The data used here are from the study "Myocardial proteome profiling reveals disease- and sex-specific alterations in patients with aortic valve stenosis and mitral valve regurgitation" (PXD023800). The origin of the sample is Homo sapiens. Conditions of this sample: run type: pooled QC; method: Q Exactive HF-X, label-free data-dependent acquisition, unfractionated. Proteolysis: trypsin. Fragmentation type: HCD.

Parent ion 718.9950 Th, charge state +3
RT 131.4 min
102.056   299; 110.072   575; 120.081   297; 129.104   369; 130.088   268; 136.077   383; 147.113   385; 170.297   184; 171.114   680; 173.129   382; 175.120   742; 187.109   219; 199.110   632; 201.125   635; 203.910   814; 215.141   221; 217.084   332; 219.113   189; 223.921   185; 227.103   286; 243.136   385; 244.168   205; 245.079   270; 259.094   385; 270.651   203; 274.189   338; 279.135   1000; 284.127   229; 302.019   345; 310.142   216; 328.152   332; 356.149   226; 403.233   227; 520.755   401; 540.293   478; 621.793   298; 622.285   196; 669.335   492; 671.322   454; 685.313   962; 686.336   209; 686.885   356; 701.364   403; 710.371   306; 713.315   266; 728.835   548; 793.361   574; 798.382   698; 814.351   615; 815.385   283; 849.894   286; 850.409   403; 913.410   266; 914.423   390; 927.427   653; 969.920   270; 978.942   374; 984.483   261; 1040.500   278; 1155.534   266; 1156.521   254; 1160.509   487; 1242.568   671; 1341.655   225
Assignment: TPEELEDVSDLEEEHEVR
Probability: 99%
Mods: none
Elemental formula: C89H139N23O39
Error: +1.4 ppm
Share of listed intensity explained: 62%
Bonds covered: 17 of 17
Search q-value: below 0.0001
Neutral mass: 2153.963 Da
Order not shown by the fragments: none
Peak identities: 102.06: imm E; 110.07: imm H; 171.11: a2; 175.12: y1; 187.11: internal-VS; 199.11: b2; 215.14: internal-EL-CO; 217.08: internal-ED-CO; 227.10: internal-PE; 243.14: internal-EL; 245.08: internal-ED; 259.09: internal-EE; 270.65: y4++; 274.19: y2; 310.14: b3-H2O; 328.15: b3; 356.15: internal-PEE; 403.23: y3; 520.76: y8++; 540.29: y4; 621.79: y10++; 669.34: y5; 671.32: y11++; 685.31: y17+++; 713.32: parent-NH3+++; 728.84: y12++; 793.36: y13++; 798.38: y6; 814.35: b7; 849.89: y14++; 913.41: b8; 914.42: y15++; 927.43: y7; 978.94: y16++; 1040.50: y8; 1155.53: y9; 1242.57: y10